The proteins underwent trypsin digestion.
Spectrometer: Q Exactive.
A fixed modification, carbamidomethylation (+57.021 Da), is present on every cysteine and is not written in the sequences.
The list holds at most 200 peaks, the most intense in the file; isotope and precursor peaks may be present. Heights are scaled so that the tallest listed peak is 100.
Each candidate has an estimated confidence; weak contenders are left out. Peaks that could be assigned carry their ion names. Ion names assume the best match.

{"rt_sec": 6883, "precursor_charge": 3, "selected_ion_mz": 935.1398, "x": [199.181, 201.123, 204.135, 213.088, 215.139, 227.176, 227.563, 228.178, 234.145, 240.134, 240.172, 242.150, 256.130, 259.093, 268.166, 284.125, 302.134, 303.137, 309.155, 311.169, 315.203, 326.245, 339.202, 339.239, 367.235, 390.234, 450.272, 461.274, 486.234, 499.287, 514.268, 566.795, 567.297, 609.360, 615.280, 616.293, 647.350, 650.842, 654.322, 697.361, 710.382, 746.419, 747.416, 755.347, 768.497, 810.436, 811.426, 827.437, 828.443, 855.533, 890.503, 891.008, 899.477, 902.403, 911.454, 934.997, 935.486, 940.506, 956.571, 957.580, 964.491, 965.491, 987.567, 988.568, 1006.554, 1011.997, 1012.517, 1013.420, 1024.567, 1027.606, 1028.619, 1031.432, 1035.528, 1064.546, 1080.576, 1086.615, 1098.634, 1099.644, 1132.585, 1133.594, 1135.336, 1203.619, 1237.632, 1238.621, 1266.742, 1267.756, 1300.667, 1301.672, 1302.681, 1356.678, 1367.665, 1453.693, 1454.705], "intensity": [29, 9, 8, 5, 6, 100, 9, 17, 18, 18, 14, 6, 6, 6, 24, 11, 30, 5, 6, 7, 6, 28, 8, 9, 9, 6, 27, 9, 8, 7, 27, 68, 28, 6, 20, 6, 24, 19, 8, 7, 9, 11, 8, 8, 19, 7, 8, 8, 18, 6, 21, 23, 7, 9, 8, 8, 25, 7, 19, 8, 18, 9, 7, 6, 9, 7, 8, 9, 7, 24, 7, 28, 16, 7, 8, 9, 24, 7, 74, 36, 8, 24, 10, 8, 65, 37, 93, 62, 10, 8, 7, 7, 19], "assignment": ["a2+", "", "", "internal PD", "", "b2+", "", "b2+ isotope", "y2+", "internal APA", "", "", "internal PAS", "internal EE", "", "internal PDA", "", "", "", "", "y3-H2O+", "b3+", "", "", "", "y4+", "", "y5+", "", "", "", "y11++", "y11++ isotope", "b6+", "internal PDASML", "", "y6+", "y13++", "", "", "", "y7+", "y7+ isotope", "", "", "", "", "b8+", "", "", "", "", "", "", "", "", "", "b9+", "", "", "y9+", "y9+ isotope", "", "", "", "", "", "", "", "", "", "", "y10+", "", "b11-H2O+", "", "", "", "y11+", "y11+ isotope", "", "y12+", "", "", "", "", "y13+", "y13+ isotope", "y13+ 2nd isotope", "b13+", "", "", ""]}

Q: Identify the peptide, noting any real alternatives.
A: ILVPDASMLGTEEFPAPASMVWAGVSK, 99%

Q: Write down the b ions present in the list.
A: b2, b3, b6, b8, b9 and b13.

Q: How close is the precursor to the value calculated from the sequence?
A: We calculate m/z 935.1397, so the error is +0.1 ppm.

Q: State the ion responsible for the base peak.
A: m/z: 227.176 | Ion: b2+ | Description: the first 2 residues (IL), charge 1+